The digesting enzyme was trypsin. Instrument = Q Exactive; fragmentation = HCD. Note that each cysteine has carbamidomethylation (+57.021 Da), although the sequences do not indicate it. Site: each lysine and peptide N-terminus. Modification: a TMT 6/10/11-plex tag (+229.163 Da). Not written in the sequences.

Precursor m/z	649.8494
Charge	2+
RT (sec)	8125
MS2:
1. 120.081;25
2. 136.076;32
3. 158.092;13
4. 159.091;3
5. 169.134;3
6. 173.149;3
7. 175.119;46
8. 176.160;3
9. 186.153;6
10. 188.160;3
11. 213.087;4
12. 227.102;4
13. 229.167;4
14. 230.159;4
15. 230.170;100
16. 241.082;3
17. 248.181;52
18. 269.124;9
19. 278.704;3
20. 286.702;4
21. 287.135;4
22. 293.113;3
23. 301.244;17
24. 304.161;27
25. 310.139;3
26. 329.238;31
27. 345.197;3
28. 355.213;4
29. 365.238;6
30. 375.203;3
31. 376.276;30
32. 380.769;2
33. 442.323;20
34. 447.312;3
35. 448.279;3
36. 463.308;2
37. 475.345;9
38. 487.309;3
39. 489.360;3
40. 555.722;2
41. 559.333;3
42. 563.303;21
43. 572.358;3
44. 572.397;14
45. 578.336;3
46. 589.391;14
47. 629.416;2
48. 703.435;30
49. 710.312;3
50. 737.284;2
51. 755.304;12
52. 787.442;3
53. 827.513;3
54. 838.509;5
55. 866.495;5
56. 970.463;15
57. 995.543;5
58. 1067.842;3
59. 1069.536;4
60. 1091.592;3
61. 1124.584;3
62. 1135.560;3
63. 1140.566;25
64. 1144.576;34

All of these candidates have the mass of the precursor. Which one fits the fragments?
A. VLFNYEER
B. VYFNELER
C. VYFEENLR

Answer: A
b and y ions matched in the spectrum: 11 for A, 6 for B and 4 for C.

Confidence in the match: very strong, 99%
Peak assignments: whole tag (230.170), y1 (175.119), imm Y (136.076), b1 (329.238), b4 (703.435), y2 (304.161), imm F (120.081), b2 (442.323), a1 (301.244), y7 (970.463), b3 (589.391), y1-NH3 (158.092), b5 (866.495), b6 (995.543), y2-NH3 (287.135), int. YE (293.113), y5 (710.312), b7 (1124.584), int. LFN (375.203)